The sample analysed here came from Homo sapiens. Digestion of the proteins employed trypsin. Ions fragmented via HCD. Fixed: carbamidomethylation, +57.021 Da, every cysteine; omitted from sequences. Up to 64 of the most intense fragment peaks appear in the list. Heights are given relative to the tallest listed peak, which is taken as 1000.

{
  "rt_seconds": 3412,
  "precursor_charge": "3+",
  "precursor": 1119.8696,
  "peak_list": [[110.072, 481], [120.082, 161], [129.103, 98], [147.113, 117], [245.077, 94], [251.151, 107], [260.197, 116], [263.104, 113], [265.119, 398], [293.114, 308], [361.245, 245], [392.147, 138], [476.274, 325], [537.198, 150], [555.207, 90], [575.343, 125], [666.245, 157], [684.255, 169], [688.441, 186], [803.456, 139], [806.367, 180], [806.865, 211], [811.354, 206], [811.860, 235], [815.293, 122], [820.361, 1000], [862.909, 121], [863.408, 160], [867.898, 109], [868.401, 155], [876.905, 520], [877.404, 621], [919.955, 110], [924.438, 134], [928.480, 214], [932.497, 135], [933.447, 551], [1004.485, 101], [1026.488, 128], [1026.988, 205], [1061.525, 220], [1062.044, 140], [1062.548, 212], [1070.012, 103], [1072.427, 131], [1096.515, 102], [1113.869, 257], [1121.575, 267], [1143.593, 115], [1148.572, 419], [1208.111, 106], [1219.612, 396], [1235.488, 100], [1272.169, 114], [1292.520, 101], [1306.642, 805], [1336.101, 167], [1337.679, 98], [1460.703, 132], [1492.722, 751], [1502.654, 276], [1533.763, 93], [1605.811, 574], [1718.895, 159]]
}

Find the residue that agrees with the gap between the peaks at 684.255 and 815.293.
Gap 131.038: methionine (M), residue mass 131.040.

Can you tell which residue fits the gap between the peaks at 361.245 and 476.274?
For a gap of 115.029, the match is aspartate (D), with residue mass 115.027.

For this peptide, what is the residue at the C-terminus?
That is lysine (K).

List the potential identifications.
EYFDEMKEYGPIHILWSASEEDLVDTLK
Conf.: firm
Alternatives: nothing close

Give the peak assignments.
147.113  y1
260.197  y2
361.245  y3
476.274  y4
575.343  y5
803.456  y7
932.497  y8
1148.572  y10
1219.612  y11
1306.642  y12
1492.722  y13
1605.811  y14
1718.895  y15
928.480  y16^2
1143.593  y20^2
1208.111  y21^2
1272.169  y22^2
1337.679  y23^2
293.114  b2
555.207  b4
684.255  b5
815.293  b6
1072.427  b8
1235.488  b9
1292.520  b10
1502.654  b12
820.361  b13^2
876.905  b14^2
933.447  b15^2
1026.488  b16^2
1070.012  b17^2
129.103  y1-H2O
537.198  b4-H2O
666.245  b5-H2O
811.354  b13-H2O^2
867.898  b14-H2O^2
924.438  b15-H2O^2
1096.515  b18-H2O^2
265.119  a2
1113.869  p-H2O^3
245.077  internal-DE
251.151  internal-IH
263.104  internal-FD
392.147  internal-FDE
110.072  imm. H
120.082  imm. F
811.860  b13-H2O^2 M+1
868.401  b14-H2O^2 M+1
877.404  b14^2 M+1
1026.988  b16^2 M+1